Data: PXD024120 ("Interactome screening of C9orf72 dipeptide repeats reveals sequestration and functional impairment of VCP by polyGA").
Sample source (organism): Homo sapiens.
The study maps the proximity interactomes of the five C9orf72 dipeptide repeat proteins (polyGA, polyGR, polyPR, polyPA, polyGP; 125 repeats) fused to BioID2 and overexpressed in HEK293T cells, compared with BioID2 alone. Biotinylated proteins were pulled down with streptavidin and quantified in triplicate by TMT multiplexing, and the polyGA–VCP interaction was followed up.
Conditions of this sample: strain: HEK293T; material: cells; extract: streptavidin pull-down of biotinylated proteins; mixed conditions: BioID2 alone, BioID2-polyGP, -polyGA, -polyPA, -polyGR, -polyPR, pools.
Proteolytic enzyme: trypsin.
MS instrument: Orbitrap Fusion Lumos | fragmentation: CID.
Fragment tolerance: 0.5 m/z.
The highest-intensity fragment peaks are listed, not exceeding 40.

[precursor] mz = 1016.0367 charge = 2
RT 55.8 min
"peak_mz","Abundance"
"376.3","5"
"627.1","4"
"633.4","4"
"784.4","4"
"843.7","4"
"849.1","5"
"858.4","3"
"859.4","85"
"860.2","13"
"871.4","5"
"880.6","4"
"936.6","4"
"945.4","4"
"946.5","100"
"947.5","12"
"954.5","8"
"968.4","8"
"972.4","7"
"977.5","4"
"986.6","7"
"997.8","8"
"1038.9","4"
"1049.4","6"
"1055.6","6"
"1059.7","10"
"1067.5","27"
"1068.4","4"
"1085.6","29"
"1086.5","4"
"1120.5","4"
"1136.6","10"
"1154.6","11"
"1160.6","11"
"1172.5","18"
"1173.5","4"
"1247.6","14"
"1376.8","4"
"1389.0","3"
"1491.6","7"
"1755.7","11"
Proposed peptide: LLVDVDESTLSPEEQK(tmt)
Assignment confidence: very strong
Other contenders: none in contention
Modifications: a TMT 6/10/11-plex tag on K16
Explained intensity: 80%
From protein: Splicing factor 3B subunit 1 (SF3B1, O75533)
Neutral mass: 2030.059 Da
Peak assignments: 376.3 [y1 +K(tmt)]; 633.4 [y3 +EQ]; 859.4 [y5 +PE]; 946.5 [y6 +S]; 1059.7 [y7 +L]; 1160.6 [y8 +T]; 1247.6 [y9 +S]; 1376.8 [y10 +E]; 1491.6 [y11 +D]; 784.4 [b7]; 871.4 [b8 +S]; 972.4 [b9 +T]; 1085.6 [b10 +L]; 1172.5 [b11 +S]; 954.5 [b9-18]; 1067.5 [b10-18]; 1154.6 [b11-18]; 860.2 [y5 13C]; 947.5 [y6 13C]; 1068.4 [b10-18 13C]; 1086.5 [b10 13C]; 1173.5 [b11 13C]